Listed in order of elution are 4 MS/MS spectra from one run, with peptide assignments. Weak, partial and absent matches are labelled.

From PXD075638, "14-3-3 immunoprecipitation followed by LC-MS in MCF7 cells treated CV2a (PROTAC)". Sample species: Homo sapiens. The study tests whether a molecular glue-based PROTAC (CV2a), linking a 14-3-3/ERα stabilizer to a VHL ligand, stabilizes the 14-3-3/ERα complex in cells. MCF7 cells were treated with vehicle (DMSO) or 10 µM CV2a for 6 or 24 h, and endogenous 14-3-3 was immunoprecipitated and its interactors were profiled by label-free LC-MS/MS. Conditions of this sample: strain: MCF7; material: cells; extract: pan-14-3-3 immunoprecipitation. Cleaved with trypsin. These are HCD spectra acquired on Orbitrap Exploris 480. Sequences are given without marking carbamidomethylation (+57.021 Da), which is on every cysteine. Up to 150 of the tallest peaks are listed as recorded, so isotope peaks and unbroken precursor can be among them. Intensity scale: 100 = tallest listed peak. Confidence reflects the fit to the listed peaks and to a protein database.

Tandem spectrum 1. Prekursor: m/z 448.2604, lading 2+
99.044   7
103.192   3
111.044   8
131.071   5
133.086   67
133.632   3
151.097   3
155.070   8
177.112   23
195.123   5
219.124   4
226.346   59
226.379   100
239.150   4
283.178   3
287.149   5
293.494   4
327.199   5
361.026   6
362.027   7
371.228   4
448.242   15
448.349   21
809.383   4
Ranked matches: unassigned

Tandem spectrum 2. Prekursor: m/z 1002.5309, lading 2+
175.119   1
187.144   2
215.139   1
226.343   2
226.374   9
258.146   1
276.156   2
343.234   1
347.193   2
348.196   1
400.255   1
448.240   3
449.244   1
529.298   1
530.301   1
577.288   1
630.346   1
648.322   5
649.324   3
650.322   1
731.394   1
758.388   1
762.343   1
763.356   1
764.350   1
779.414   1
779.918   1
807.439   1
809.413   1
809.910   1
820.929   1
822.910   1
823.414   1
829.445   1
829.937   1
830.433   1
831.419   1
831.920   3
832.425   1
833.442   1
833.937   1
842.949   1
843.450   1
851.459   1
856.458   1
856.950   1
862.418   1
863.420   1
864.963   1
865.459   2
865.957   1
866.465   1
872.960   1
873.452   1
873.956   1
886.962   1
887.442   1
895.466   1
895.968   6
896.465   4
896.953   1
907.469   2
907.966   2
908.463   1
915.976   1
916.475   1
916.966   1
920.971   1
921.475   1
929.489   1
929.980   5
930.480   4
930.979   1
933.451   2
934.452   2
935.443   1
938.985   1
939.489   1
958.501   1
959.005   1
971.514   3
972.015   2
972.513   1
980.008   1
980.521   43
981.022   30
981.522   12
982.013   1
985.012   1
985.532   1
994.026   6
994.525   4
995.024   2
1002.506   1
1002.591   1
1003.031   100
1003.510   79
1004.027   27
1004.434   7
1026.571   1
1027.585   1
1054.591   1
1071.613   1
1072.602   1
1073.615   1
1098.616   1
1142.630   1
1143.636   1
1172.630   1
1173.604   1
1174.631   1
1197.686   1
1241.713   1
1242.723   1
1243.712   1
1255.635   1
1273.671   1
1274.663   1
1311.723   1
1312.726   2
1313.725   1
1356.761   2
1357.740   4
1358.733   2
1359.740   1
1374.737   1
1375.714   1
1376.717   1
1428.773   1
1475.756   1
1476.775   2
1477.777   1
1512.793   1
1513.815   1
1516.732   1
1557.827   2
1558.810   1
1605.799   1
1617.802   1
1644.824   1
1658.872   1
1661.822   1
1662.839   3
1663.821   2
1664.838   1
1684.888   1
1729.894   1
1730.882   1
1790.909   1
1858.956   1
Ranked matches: unknown

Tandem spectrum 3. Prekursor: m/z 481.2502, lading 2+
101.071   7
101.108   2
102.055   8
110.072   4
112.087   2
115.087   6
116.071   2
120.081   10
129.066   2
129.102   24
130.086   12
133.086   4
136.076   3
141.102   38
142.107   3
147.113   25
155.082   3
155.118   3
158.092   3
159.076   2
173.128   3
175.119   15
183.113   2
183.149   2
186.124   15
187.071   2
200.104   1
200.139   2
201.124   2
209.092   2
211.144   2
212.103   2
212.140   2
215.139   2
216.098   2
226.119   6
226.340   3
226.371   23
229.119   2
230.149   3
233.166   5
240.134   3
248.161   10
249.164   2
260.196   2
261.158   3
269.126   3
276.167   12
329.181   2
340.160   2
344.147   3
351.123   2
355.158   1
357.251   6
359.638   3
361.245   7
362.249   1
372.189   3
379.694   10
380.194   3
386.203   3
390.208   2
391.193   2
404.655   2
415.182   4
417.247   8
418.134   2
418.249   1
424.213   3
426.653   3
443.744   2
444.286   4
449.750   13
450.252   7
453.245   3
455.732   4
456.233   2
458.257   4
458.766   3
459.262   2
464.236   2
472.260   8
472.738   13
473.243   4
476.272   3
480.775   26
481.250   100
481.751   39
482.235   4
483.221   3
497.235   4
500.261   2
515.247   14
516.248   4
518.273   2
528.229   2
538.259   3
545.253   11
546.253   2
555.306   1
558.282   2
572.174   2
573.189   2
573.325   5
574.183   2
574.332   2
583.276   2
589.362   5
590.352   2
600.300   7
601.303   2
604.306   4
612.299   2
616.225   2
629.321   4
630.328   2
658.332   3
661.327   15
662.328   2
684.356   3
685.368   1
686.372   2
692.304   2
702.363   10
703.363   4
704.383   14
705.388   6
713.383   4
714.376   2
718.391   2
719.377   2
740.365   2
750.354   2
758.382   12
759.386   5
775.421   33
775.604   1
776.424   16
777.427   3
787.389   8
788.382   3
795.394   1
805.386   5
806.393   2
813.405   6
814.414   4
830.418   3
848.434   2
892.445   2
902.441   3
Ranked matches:
1. RLCDLER | 0.75
Assignments: 102.06 Imm-E; 112.09 Imm-R-NH3; 158.09 y1-NH3; 175.12 y1; 417.25 y3; 418.25 y3 iso1; 472.74 p-NH3(2+); 473.24 p-NH3(2+) iso1; 481.25 p(2+); 481.75 p(2+) iso1; 515.25 y4-NH3; 516.25 y4-NH3 iso1; 528.23 b4-NH3; 545.25 b4; 546.25 b4 iso1; 658.33 b5; 692.30 y5; 759.39 a6; 787.39 b6; 805.39 y6; 806.39 y6 iso1

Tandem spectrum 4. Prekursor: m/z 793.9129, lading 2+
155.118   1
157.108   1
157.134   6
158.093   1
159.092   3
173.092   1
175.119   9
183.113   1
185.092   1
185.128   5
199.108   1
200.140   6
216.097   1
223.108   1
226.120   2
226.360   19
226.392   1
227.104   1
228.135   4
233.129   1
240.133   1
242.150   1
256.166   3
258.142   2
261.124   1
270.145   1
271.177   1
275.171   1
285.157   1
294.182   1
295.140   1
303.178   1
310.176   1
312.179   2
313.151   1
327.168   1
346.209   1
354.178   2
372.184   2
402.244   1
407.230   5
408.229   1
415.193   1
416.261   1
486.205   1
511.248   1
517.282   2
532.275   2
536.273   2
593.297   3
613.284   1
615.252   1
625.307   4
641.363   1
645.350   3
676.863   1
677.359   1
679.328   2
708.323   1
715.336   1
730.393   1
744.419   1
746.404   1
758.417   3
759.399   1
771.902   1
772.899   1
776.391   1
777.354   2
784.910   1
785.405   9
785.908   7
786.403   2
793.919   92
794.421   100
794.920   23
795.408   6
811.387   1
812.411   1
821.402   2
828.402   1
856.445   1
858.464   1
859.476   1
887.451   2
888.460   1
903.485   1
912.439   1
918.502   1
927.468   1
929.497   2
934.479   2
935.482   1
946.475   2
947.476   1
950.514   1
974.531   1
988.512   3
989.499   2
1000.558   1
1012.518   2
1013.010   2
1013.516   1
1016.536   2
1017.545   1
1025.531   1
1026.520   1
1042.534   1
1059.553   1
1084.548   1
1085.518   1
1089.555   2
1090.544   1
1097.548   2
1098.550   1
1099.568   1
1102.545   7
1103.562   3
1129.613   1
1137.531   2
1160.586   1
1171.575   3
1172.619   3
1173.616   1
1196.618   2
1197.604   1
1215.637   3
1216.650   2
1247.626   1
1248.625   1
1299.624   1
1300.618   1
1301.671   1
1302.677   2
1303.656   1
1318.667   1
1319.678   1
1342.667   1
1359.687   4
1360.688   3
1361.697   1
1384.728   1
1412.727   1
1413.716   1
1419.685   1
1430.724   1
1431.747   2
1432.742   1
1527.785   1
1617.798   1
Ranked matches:
1. NLGSINTELQDVQR | 0.99
Chemical formula: C65H111N21O25
Calculated monoisotopic mass: 1585.8060 Da
Precursor error: +3.3 ppm
Matched intensity: 18%
Protein: Vesicle-trafficking protein SEC22b (SEC22B, O75396)
Protein's organism: Homo sapiens
Assignments: 157.11 y1-H2O; 158.09 y1-NH3; 175.12 y1; 200.14 a2; 228.14 b2; 285.16 b3; 303.18 y2; 354.18 b4-H2O; 372.18 b4; 402.24 y3; 517.28 y4; 758.42 y6; 784.91 p-H2O(2+); 785.41 p-NH3(2+); 785.91 p-NH3(2+) iso1; 786.40 p-NH3(2+) iso2; 811.39 b8-H2O; 887.45 y7; 888.46 y7 iso1; 988.51 y8; 1084.55 y9-H2O; 1085.52 y9-NH3; 1102.55 y9; 1197.60 y10-H2O; 1215.64 y10; 1216.65 y10 iso1; 1302.68 y11; 1342.67 y12-NH3; 1359.69 y12; 1360.69 y12 iso1; 1361.70 y12 iso2; 1412.73 b13